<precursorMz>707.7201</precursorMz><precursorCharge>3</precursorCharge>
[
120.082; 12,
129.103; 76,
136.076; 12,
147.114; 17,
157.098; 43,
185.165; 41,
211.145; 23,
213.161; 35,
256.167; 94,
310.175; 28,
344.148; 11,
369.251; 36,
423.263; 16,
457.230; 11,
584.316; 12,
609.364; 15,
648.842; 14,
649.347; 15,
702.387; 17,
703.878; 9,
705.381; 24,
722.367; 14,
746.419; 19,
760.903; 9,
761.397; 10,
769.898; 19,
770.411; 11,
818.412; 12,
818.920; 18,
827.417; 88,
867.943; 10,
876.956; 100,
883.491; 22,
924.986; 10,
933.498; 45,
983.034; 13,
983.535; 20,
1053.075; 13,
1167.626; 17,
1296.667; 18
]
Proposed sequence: GVVLVDEIENGLHHSVLYK [secure]
Modified residues: none; Chemical formula: C96H153N25O29; Calculated monoisotopic mass: 2120.1266 Da; Error: +5.6 ppm; Cleavages seen: 14 of 18; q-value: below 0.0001; Residues the ladder does not order: G1-V2, N10-L12, S15-V16
Assigned peaks: a2 (129.103), immonium Y (136.076), y1 (147.114), b2 (157.098), int VL-CO (185.165), int VL (213.161), b3 (256.167), y2 (310.175), int VDE (344.148), b4 (369.251), y3 (423.263), int LVDE (457.230), y10(2+) (584.316), y5 (609.364), y11(2+) (648.842), y11(2+) M+1 (649.347), y12(2+) (705.381), y6 (746.419), y13-H2O(2+) (760.903), y13-NH3(2+) (761.397), y13(2+) (769.898), y14-H2O(2+) (818.412), y14-H2O(2+) M+1 (818.920), y14(2+) (827.417), y15-H2O(2+) (867.943), y15(2+) (876.956), y7 (883.491), y16-NH3(2+) (924.986), y16(2+) (933.498), y17(2+) (983.034), y17(2+) M+1 (983.535), y10 (1167.626), y11 (1296.667)

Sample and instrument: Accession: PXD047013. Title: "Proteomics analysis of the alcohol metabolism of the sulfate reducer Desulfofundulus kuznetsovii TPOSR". Sample from Desulfofundulus sp. TPOSR. Conditions of this sample: strain: TPOSR (DSM 110707); genome: GCF_011393055.1; material: cells; treatment: lactate (20 mM) as electron donor; time: mid-exponential phase. The digest was prepared with trypsin. For these measurements the instrument was Orbitrap Exploris 480 and fragmentation was done by HCD.